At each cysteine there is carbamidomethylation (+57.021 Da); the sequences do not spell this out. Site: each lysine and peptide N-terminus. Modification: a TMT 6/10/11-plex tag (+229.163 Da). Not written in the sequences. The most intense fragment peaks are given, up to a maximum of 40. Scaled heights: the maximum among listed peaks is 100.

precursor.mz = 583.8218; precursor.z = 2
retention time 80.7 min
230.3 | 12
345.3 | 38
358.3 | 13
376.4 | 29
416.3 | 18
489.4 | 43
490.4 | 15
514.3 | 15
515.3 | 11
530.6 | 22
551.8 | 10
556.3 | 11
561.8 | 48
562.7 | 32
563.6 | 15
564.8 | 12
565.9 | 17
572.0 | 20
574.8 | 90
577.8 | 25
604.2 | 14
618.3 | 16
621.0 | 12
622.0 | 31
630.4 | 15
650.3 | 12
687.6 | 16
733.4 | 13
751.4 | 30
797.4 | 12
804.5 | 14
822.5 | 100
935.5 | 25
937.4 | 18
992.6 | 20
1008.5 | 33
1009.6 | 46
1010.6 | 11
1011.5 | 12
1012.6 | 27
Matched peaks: y7 = 751.4, y7(2+) = 376.4, y8 = 822.5, b4 = 650.3, b7 = 935.5, b8 = 992.6, y3 or b1 = 345.3, b2 or y4 = 416.3, b5-18 or y7-18 = 733.4, b6-18 or y8-18 = 804.5, precursor-18(2+) = 574.8
Top candidate: DAFSTALGR, 0.99
PTMs: only the fixed ones | Intensity explained: 40% | Source protein: Phosphoenolpyruvate synthase (PAPYR_1266, A0ABQ8UWG6) | Protein positions: 420-428 | Protein's organism: Paratrimastix pyriformis | Measured neutral mass: 1165.629 Da | Order not shown by the fragments: F3-S4, T5-L7

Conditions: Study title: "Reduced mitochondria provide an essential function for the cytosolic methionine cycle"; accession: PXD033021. The sample is from Paratrimastix pyriformis. Conditions of this sample: material: cells; tmt channels: differential centrifugation subcellular fractions (LOPIT). Proteins were digested with trypsin. The peptide ions were fragmented by CID; the mass spectrometer was Orbitrap Fusion. Fragment masses are of low resolution, good to about 0.5 m/z.